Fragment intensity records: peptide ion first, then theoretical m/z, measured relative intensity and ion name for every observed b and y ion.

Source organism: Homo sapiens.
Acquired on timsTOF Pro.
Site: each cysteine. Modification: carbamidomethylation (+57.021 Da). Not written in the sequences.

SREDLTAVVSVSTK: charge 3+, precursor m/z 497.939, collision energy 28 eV
335.193	37	y(3)+
351.674	50	b(6)++
360.219	37	y(7)++
373.183	22	b(3)+
434.261	17	y(4)+
446.261	19	y(9)++
488.210	45	b(4)+
521.293	100	y(5)+
601.294	55	b(5)+
620.361	32	y(6)+
702.342	71	b(6)+
719.430	21	y(7)+
773.379	61	b(7)+
790.467	24	y(8)+
872.447	34	b(8)+

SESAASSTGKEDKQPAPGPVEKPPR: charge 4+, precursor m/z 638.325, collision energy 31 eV
369.224	100	y(3)+
497.319	59	y(4)+
524.301	72	y(10)++
639.794	59	b(13)++
822.483	83	y(7)+
822.939	81	y(15)++
864.905	35	b(18)++
976.557	52	y(9)+

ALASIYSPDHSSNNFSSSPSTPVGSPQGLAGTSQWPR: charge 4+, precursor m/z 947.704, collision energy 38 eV
256.166	32	b(3)+
272.172	72	y(2)+
343.198	73	b(4)+
456.282	33	b(5)+
458.251	21	y(3)+
528.261	27	b(10)++
536.780	31	y(10)++
586.310	68	y(4)+
600.810	49	y(11)++
619.345	46	b(6)+
649.336	64	y(12)++
673.342	59	y(5)+
692.852	47	y(13)++
706.377	29	b(7)+
721.363	75	y(14)++
729.336	50	b(14)++
774.389	41	y(6)+
802.871	57	b(15)++
819.423	63	y(16)++
831.411	100	y(7)+
846.387	38	b(16)++
902.448	61	y(8)+
918.457	47	b(9)+
933.419	81	b(18)++
961.990	54	y(19)++
1015.532	20	y(9)+
1072.553	32	y(10)+
1075.985	31	b(21)++
1092.538	23	y(22)++
1124.511	32	b(22)++
1166.072	48	y(23)++
1200.612	31	y(11)+
1202.556	66	b(24)++
1229.580	29	b(12)+
1246.072	32	b(25)++
1297.665	19	y(12)+
1387.139	30	b(28)++
1441.718	28	y(14)+
1637.839	12	y(16)+

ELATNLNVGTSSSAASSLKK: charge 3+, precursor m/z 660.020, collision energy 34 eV
243.134	68	b(2)+
314.171	72	b(3)+
352.719	79	y(7)++
388.292	24	y(3)+
475.324	38	y(4)+
483.267	69	y(10)++
529.262	22	b(5)+
533.791	55	y(11)++
562.356	34	y(5)+
611.836	60	y(13)++
633.393	100	y(6)+
642.346	48	b(6)+
668.857	69	y(14)++
704.430	16	y(7)+
725.399	59	y(15)++
756.389	29	b(7)+
782.420	60	y(16)++
791.462	43	y(8)+
832.944	45	y(17)++
868.463	49	y(18)++
878.494	63	y(9)+
965.526	33	y(10)+
1066.574	7	y(11)+
1123.595	15	y(12)+
1336.707	47	y(14)+

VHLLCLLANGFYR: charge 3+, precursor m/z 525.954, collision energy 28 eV
237.135	69	b(2)+
338.182	81	y(2)+
350.219	55	b(3)+
364.180	65	y(6)++
463.303	58	b(4)+
485.251	75	y(3)+
542.272	97	y(4)+
557.279	9	y(9)++
623.333	100	b(5)+
656.315	66	y(5)+
727.352	74	y(6)+
736.417	49	b(6)+
840.436	71	y(7)+
849.502	56	b(7)+

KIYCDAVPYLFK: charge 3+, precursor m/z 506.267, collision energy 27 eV
294.181	13	y(2)+
334.194	100	y(5)++
407.265	33	y(3)+
419.247	37	y(7)++
565.280	56	b(4)+
570.329	49	y(4)+
667.381	57	y(5)+
680.307	47	b(5)+
751.344	24	b(6)+

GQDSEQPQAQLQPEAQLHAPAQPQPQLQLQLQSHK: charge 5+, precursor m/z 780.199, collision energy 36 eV
499.262	65	y(4)+
517.189	39	b(5)+
612.346	63	y(5)+
645.247	86	b(6)+
660.375	100	y(11)++
742.300	66	b(7)+
853.489	70	y(7)+
941.396	50	b(9)+
981.548	63	y(8)+
1069.454	35	b(10)+
1182.539	16	b(11)+

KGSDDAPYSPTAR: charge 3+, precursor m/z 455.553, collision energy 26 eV
336.153	39	b(7)++
347.204	41	y(3)+
444.257	50	y(4)+
503.210	46	b(5)+
531.289	100	y(5)+
574.247	72	b(6)+
671.299	9	b(7)+
694.352	52	y(6)+
791.405	31	y(7)+
834.363	40	b(8)+
921.395	16	b(9)+